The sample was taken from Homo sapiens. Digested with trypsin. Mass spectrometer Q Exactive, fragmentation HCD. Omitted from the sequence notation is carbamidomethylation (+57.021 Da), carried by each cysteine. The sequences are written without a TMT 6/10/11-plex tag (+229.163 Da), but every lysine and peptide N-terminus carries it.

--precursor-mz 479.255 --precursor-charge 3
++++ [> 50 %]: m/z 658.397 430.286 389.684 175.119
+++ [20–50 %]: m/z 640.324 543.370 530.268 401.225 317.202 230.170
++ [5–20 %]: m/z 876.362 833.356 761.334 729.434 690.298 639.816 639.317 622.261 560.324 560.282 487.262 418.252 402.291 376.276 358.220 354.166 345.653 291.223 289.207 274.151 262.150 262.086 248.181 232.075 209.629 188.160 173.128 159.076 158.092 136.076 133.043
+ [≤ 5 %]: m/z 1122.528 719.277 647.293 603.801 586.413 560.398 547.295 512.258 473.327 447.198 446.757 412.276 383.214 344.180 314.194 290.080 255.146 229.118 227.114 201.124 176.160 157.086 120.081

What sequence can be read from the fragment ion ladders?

Precursor at m/z 479.255 and 3+, hence neutral mass 1434.743 Da.

The y series is read from the C-terminus and starts from water plus a proton (19.018):
y1 175.119: +156.101 = R
y3 418.252: +243.133 = a gap, perhaps R + S
y4 547.295: +129.043 = E
MH+ minus the last y ion: 888.46 = an unread stretch

b series, N-terminal end first, starting from the mass of a proton (1.007):
b1 317.202: +316.195 = S with the terminal +229.16
b2 430.286: +113.084 = L/I
b3 543.370: +113.084 = L/I
b4 658.397: +115.027 = D
b5 729.434: +71.037 = A

Between the cleavages of b 729.434 and y 547.295, by the precursor mass: 160.03 = C(+57.02)

That gives SLLDACE[243.133]R; these steps do not settle the rest. L stands for leucine or isoleucine, which have the same mass.

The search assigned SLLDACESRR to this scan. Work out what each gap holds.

243.133 Da is SR, whose residues add up to 243.133.
The whole peptide comes to 1434.745 Da, against 1434.743 measured.

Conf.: 0.99
Explained peaks:
* 389.68 = y6++
* 658.40 = b4+
* 430.29 = b2+
* 175.12 = y1+
* 230.17 = cleaved tag
* 317.20 = b1+
* 543.37 = b3+
* 530.27 = y4-NH3+
* 401.23 = y3-NH3+
* 209.63 = y3++
* 690.30 = y5-NH3+
* 876.36 = y7-NH3+
* 402.29 = a2+
* 133.04 = imm C(cam)
* 761.33 = y6-NH3+
* 729.43 = b5+
* 289.21 = a1+
* 560.28 = y9++
* 354.17 = y5++
* 158.09 = y1-NH3+
* 345.65 = y5-NH3++
* 418.25 = y3+
* 232.08 = int AC
* 274.15 = y4++
* 262.09 = int CE-CO
* 412.28 = b2-H2O+
* 547.30 = y4+
* 447.20 = y7++
* 290.08 = int CE
* 201.12 = int LD-CO
* 229.12 = int LD
* 314.19 = y2-NH3+